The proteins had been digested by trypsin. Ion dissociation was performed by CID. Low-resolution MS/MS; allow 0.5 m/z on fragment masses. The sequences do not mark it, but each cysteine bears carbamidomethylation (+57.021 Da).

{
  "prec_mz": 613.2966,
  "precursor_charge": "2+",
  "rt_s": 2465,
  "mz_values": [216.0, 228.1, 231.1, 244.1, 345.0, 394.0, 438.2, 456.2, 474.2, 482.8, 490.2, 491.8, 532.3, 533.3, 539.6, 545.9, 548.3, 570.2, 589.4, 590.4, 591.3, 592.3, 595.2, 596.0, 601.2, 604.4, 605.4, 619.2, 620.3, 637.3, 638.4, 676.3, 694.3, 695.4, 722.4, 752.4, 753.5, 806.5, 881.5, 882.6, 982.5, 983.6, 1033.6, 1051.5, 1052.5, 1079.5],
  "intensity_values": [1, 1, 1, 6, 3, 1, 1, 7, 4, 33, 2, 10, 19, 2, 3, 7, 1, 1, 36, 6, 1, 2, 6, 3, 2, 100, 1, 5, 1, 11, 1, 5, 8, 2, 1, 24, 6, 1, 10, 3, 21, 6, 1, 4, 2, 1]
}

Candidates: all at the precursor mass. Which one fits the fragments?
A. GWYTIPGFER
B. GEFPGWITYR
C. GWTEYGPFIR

(C)
b and y ions matched in the spectrum: 5 for A, 1 for B and 12 for C.

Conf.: 99%
Labelled peaks: parent-H2O++ at 604.4 | y5+ at 589.4 | y8-H2O++ at 482.8 | y6+ at 752.4 | y8+ at 982.5 | y4+ at 532.3 | b5+ at 637.3 | y7+ at 881.5 | y8++ at 491.8 | b6+ at 694.3 | b4-H2O+ at 456.2 | b2+ at 244.1 | y5+ M+1 at 590.4 | y6+ M+1 at 753.5 | y8+ M+1 at 983.6 | b6-H2O+ at 676.3 | b5-H2O+ at 619.2 | b4+ at 474.2 | b9+ at 1051.5 | b3+ at 345.0 | y7+ M+1 at 882.6 | y4+ M+1 at 533.3 | b9+ M+1 at 1052.5 | b6+ M+1 at 695.4 | b5+ M+1 at 638.4 | b5-H2O+ M+1 at 620.3